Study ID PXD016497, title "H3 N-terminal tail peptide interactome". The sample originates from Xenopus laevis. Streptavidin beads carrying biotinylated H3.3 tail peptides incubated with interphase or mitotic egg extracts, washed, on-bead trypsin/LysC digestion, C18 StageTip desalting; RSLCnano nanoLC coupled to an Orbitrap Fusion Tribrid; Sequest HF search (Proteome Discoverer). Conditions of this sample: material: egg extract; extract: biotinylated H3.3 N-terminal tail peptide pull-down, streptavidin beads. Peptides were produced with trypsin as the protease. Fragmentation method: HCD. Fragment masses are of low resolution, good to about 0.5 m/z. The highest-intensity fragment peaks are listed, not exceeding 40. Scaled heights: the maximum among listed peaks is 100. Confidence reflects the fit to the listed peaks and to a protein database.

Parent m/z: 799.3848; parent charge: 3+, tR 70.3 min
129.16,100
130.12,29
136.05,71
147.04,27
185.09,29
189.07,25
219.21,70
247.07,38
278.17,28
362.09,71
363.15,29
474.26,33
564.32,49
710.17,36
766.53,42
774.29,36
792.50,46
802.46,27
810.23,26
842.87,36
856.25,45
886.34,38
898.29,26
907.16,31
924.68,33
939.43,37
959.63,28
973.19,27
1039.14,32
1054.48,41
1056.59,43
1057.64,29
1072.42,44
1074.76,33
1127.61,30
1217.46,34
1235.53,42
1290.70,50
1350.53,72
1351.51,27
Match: STMDNQTTVQYAGLMHQLVMK
Estimated confidence: 99%
Precursor mass error: -0.4 ppm
Matched intensity: 39%
Precursor neutral mass: 2395.133 Da
Order not fixed by the main ion series: S1-T2, D4-N5, Q6-T7, T8-V9, G13-L14, M15-V19
Ions assigned: y1-18 at 129.16, immonium Y at 136.05, y1 at 147.04, b2 at 189.07, y2 at 278.17, y10^2 at 564.32, y12^2 at 710.17, y14^2 at 810.23, y7 at 886.34, y16^2 at 924.68, y18^2 at 1039.14, y9 at 1056.59, y9 isotope at 1057.64, y10 at 1127.61, y11 at 1290.70